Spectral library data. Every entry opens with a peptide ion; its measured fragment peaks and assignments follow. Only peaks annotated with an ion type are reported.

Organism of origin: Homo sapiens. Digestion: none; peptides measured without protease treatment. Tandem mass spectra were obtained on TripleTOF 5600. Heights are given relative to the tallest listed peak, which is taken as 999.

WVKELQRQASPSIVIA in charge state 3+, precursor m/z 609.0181
159.092   91 imm. W
203.140   290 y2+
258.161   204 a2+
286.154   117 b2+
803.439   45 b14-NH3++
923.515   75 b7-NH3+
940.537   56 b7+
1139.647   92 b9+
1208.663   137 b10-H2O+
1226.667   187 b10+
1392.734   175 b12-H2O+
1410.756   417 b12+
1495.843   154 a13+
1505.846   285 b13-H2O+
1523.845   796 b13+
1605.897   84 b14-NH3+
1622.894   999 b14+
1736.006   104 b15+
Match probability: 0.99

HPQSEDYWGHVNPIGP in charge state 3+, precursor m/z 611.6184
110.073   325 imm. H
116.072   456 y1+
159.090   53 imm. W
173.092   775 y2+
235.116   297 b2+
345.170   200 b3-H2O+
676.272   59 b6-H2O+
694.277   79 b6+
857.359   61 b7+
859.380   112 b15++
1025.423   60 b8-H2O+
1043.432   60 b8+
1082.434   98 b9-H2O+
1100.456   276 b9+
1219.490   131 b10-H2O+
1237.502   259 b10+
1237.557   70 y11-NH3+
1318.549   58 b11-H2O+
1336.562   173 b11+
1432.610   243 b12-H2O+
1450.614   999 b12+
1529.675   83 b13-H2O+
1547.666   188 b13+
1642.748   69 b14-H2O+
1660.746   542 b14+
1717.790   300 b15+
Match probability: 0.99

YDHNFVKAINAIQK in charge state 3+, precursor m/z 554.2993
110.072   45 imm. H
129.104   99 y1-H2O+
130.088   14 y1-NH3+
136.076   73 imm. Y
147.113   23 y1+
257.161   39 y2-H2O+
275.171   33 y2+
299.173   54 internal AIN
367.134   20 internal DHN
370.208   41 internal AINA
388.262   16 y3+
416.160   33 b3+
461.605   30 y12+++
498.248   21 internal HNFV
530.198   47 b4+
573.342   77 y5+
659.255   20 b5-H2O+
677.271   84 b5+
686.418   65 y6+
757.454   103 y7+
758.336   17 b6-H2O+
776.338   117 b6+
885.546   39 y8+
904.433   16 b7+
957.451   31 b8-H2O+
1088.545   25 b9+
1245.743   32 y11+
1256.609   15 b11-NH3+
1382.800   78 y12+
1386.718   15 b12+
1497.832   52 y13+
1660.889   999 parent+
Match probability: 0.99

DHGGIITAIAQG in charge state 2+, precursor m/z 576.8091
204.094   175 y2+
275.131   166 y3+
367.143   125 b4+
374.193   147 b8-H2O++
439.742   139 b9++
452.223   114 a5+
480.223   163 b5+
593.314   140 b6+
676.339   187 b7-H2O+
694.361   108 b7+
747.383   423 b8-H2O+
765.387   999 b8+
878.473   580 b9+
883.495   166 y10-NH3+
949.512   362 b10+
1152.599   187 parent+
Match probability: 0.90

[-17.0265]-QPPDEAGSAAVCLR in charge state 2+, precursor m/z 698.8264
175.121   105 y1+
181.099   102 a2+
209.090   290 b2+
288.207   86 y2+
342.133   723 internal PDE
391.213   152 y3+
421.172   149 b4+
490.278   107 y4+
550.211   164 b5+
561.316   110 y5+
594.789   95 y12++
632.353   243 y6+
719.381   99 y7+
776.410   999 y8+
847.449   393 y9+
976.491   128 y10+
1091.513   117 y11+
1188.575   178 y12+
Match probability: 0.99